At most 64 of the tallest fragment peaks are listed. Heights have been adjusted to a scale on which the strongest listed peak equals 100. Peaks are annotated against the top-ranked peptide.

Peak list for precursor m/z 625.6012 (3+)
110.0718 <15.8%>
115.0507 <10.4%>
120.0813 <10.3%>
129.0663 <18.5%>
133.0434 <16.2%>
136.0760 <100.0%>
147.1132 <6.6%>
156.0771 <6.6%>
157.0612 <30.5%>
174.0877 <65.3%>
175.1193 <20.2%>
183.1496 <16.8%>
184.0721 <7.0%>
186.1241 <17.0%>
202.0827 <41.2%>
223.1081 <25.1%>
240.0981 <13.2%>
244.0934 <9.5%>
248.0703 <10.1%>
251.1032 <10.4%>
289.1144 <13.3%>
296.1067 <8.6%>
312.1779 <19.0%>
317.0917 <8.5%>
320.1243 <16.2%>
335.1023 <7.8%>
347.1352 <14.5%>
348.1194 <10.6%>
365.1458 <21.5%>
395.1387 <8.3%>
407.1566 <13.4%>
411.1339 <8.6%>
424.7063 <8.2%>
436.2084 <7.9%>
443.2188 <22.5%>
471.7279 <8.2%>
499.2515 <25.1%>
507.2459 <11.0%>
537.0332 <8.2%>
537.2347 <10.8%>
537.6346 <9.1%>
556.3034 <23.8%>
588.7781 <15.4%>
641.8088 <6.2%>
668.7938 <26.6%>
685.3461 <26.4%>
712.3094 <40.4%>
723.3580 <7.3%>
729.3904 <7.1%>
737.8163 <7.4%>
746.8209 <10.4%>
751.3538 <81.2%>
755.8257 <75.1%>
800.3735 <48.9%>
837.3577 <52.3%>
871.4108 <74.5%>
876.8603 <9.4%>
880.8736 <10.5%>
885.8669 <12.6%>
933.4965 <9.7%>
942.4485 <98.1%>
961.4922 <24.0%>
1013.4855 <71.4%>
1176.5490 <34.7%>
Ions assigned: 175.1193: y1+ +R | 312.1779: y2+ +H | 443.2188: y3+ +M | 556.3034: y4+ +L | 685.3461: y5+ +E | 800.3735: y6+ +D | 871.4108: y7+ +A | 436.2084: y7++ | 942.4485: y8+ +A | 471.7279: y8++ | 1013.4855: y9+ +A | 507.2459: y9++ | 1176.5490: y10+ +Y | 588.7781: y10++ | 668.7938: y11++ +C[Carbamidomethyl] | 712.3094: y12++ +S | 755.8257: y13++ +S | 837.3577: y14++ +Y | 880.8736: y15++ +S | 202.0827: b2+ +NS | 365.1458: b3+ +Y | 746.8209: y13-H2O++ | 184.0721: b2-H2O+ | 347.1352: b3-H2O+ | 348.1194: b3-NH3+ | 174.0877: a2+ | 223.1081: int(SY-CO) | 248.0703: int(SC[Carbamidomethyl]) | 251.1032: int(SY) | 317.0917: int(SSC[Carbamidomethyl]-H2O) | 335.1023: int(SSC[Carbamidomethyl]) | 395.1387: int(C[Carbamidomethyl]YA) | 411.1339: int(SC[Carbamidomethyl]Y) | 110.0718: H immonium | 133.0434: C(cam) immonium | 136.0760: Y immonium
Best hit: NSYSSC[Carbamidomethyl]YAAADELMHR
Certainty: very high
Close rivals: none found
Explained intensity: 72% | Species: Homo sapiens | Measured neutral mass: 1873.782 Da | Order not fixed by the main ion series: none

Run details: This sample is of Homo sapiens origin. Sample details: strain: U2OS; material: cells; method: Q Exactive HF; fraction: F1. Proteolytic enzyme: trypsin. How were the ions fragmented? By HCD.